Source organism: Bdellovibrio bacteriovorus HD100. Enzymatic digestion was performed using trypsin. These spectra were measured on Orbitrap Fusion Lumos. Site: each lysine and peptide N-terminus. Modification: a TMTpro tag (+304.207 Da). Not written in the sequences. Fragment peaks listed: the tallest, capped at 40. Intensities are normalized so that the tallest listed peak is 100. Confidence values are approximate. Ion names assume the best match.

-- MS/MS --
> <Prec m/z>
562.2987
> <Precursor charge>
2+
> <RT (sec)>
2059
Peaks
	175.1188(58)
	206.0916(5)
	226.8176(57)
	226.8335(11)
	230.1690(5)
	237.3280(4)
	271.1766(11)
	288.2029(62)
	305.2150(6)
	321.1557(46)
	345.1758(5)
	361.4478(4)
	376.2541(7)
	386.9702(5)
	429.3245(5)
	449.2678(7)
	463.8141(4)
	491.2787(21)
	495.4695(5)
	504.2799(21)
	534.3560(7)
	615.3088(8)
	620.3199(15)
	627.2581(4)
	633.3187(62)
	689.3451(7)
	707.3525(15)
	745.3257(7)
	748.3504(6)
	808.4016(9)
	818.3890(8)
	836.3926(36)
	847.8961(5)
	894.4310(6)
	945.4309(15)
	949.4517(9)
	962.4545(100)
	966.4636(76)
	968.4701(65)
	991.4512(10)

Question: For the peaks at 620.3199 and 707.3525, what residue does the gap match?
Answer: Gap of 87.0326 observed, consistent with residue mass 87.0320 for serine (S).

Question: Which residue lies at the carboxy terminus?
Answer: It is arginine (R).

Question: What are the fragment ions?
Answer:
175.1188 → y1 +R
288.2029 → y2 +L
504.2799 → y4 +SE
633.3187 → y5 +E
748.3504 → y6 +D
376.2541 → b1 +A
491.2787 → b2 +D
620.3199 → b3 +E
707.3525 → b4 +S
836.3926 → b5 +E
271.1766 → y2-NH3
615.3088 → y5-H2O
689.3451 → b4-H2O
818.3890 → b5-H2O
808.4016 → a5
305.2150 → cleaved tag

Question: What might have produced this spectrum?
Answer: ADESELR (confidence 99%)

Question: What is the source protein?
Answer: Bacterial surface antigen (Bd2495, Q6MKB1), residues 310 to 316.

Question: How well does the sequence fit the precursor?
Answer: The calculated m/z equals 562.2994; accordingly, the error equals -1.2 ppm.